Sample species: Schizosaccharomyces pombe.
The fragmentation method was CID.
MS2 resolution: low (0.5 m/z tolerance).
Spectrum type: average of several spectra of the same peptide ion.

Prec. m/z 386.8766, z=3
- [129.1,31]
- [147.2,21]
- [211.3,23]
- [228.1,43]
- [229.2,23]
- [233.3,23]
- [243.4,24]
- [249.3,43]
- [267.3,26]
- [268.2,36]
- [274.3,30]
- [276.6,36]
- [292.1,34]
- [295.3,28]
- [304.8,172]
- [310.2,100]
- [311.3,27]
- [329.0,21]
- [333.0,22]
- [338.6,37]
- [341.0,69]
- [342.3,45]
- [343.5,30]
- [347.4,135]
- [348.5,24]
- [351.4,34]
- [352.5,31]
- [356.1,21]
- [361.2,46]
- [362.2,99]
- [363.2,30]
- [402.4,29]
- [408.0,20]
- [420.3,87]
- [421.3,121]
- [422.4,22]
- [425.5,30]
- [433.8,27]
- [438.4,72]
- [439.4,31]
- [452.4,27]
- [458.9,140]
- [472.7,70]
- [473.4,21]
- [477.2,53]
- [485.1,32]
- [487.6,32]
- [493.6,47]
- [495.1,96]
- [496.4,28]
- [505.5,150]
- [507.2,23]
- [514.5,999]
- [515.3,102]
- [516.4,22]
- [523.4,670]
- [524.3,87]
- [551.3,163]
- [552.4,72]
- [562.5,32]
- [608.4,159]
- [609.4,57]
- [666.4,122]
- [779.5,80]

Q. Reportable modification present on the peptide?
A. Modifications to report: none.

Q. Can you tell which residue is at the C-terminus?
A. K, that is, lysine.

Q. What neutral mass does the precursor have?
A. Mass (neutral) 1157.608 Da, computed as (m/z − 1.00728) × 3.

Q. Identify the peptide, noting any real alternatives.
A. LEHLDLQYK - almost certain, 99%

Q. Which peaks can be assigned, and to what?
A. y1 (147.2), b5++ (304.8), y2 (310.2), b3-H2O (362.2), b3-H2O 13C (363.2), y3-H2O (420.3), y3-NH3 (421.3), y3-NH3 13C (422.4), y7++ (458.9), y8-H2O++ (514.5), y8++ (523.4), y4 (551.3), y4 13C (552.4), b5 (608.4), b5 13C (609.4), y5 (666.4), y6 (779.5)

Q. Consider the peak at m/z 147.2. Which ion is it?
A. m/z 147.2, ion y1, the last residue (K), charge 1+.

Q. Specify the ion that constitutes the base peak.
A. m/z 514.5 corresponds to y8-H2O++, i.e. the last 8 residues (EHLDLQYK), charge 2+ after loss of water.